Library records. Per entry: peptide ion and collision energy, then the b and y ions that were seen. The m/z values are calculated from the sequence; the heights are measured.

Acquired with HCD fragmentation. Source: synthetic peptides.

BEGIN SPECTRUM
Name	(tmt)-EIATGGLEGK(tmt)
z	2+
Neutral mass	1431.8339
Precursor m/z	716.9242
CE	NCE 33
359.213 = 10000 [b(1)]
376.276 = 1801 [y(1)]
433.297 = 7300 [y(2)]
472.297 = 7002 [b(2)]
543.334 = 6201 [b(3)]
562.340 = 2800 [y(3)]
644.382 = 4099 [b(4)]
675.424 = 1200 [y(4)]
701.403 = 1801 [b(5)]
732.445 = 2500 [y(5)]
758.425 = 2000 [b(6)]
789.467 = 6001 [y(6)]
871.509 = 1700 [b(7)]
890.514 = 5400 [y(7)]
961.552 = 6899 [y(8)]
1000.551 = 3301 [b(8)]
1057.573 = 700 [b(9)]
1074.636 = 4099 [y(9)]
END SPECTRUM

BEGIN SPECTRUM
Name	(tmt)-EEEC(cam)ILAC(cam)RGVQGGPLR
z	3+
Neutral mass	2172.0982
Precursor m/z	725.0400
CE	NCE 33
175.119 = 10000 [y(1)]
359.213 = 2700 [b(1)]
442.277 = 800 [y(4)]
488.255 = 2400 [b(2)]
499.299 = 2400 [y(5)]
585.812 = 900 [y(11)^2+]
617.298 = 3000 [b(3)]
627.357 = 1700 [y(6)]
642.354 = 900 [y(12)^2+]
695.836 = 4199 [b(9)^2+]
698.896 = 600 [y(13)^2+]
773.881 = 2600 [b(11)^2+]
777.329 = 4900 [b(4)]
778.911 = 2700 [y(14)^2+]
783.447 = 5601 [y(8)]
837.911 = 2900 [b(12)^2+]
843.432 = 2700 [y(15)^2+]
866.421 = 1899 [b(13)^2+]
890.413 = 4099 [b(5)]
894.932 = 7798 [b(14)^2+]
907.954 = 3000 [y(16)^2+]
943.459 = 1300 [b(15)^2+]
1000.001 = 6001 [b(16)^2+]
1003.497 = 1899 [b(6)]
END SPECTRUM

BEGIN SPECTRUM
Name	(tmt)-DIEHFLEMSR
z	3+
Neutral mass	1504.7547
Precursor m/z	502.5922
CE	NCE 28
175.119 = 400 [y(1)]
262.151 = 200 [y(2)]
318.163 = 100 [y(5)^2+]
345.197 = 700 [b(1)]
362.695 = 10000 [b(4)^2+]
391.697 = 300 [y(6)^2+]
393.191 = 1200 [y(3)]
436.229 = 3701 [b(5)^2+]
458.281 = 500 [b(2)]
460.226 = 1400 [y(7)^2+]
492.771 = 800 [b(6)^2+]
522.234 = 3601 [y(4)]
557.293 = 1000 [b(7)^2+]
581.290 = 300 [y(9)^2+]
587.324 = 5898 [b(3)]
635.318 = 6099 [y(5)]
724.383 = 2500 [b(4)]
782.387 = 4299 [y(6)]
871.451 = 200 [b(5)]
919.445 = 200 [y(7)]
END SPECTRUM

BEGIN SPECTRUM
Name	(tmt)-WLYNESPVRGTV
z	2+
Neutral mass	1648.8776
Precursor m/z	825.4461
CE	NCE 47
118.086 = 300 [y(1)]
219.134 = 400 [y(2)]
276.155 = 200 [y(3)]
416.250 = 10000 [b(1)]
432.257 = 1100 [y(4)]
529.334 = 6699 [b(2)]
531.325 = 400 [y(5)]
628.378 = 1400 [y(6)]
692.397 = 3301 [b(3)]
715.410 = 2000 [y(7)]
806.440 = 2800 [b(4)]
844.452 = 400 [y(8)]
935.482 = 1700 [b(5)]
958.495 = 400 [y(9)]
1022.514 = 1300 [b(6)]
1121.559 = 600 [y(10)]
1234.643 = 600 [y(11)]
END SPECTRUM

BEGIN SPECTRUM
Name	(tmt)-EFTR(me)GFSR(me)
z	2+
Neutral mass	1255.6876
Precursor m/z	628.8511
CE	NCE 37
189.135 = 10000 [y(1)]
276.167 = 600 [y(2)]
325.690 = 200 [y(5)^2+]
359.213 = 2800 [b(1)]
376.214 = 400 [y(6)^2+]
417.737 = 200 [b(5)^2+]
423.235 = 300 [y(3)]
449.748 = 4299 [y(7)^2+]
480.257 = 2400 [y(4)]
491.271 = 500 [b(6)^2+]
506.281 = 1100 [b(2)]
534.787 = 1100 [b(7)^2+]
607.329 = 2800 [b(3)]
777.446 = 400 [b(4)]
981.536 = 300 [b(6)]
1068.568 = 2000 [b(7)]
END SPECTRUM

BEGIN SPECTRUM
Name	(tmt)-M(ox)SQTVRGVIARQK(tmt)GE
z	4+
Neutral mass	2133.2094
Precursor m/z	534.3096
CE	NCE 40
481.298 = 1428 [y(11)^3+]
515.814 = 2856 [y(7)^2+]
557.667 = 7144 [y(13)^3+]
562.340 = 2856 [y(3)]
565.348 = 1428 [y(8)^2+]
586.678 = 5713 [y(14)^3+]
593.859 = 10000 [y(9)^2+]
690.398 = 1428 [y(4)]
END SPECTRUM

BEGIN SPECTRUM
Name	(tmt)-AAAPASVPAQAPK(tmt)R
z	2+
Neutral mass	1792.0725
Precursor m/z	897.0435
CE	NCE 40
175.119 = 1100 [y(1)]
301.207 = 5098 [b(1)]
372.244 = 10000 [b(2)]
443.282 = 7300 [b(3)]
498.811 = 600 [y(7)^2+]
540.334 = 400 [b(4)]
548.345 = 200 [y(8)^2+]
611.371 = 900 [b(5)]
629.430 = 1100 [y(3)]
675.906 = 500 [y(11)^2+]
698.403 = 2200 [b(6)]
700.467 = 600 [y(4)]
711.425 = 200 [y(12)^2+]
797.472 = 1000 [b(7)]
809.988 = 200 [b(13)^2+]
828.525 = 200 [y(5)]
899.562 = 200 [y(6)]
996.615 = 3701 [y(7)]
1093.620 = 200 [b(10)]
1095.684 = 400 [y(8)]
1182.716 = 400 [y(9)]
1253.753 = 300 [y(10)]
1350.806 = 3000 [y(11)]
1421.843 = 700 [y(12)]
1492.880 = 700 [y(13)]
END SPECTRUM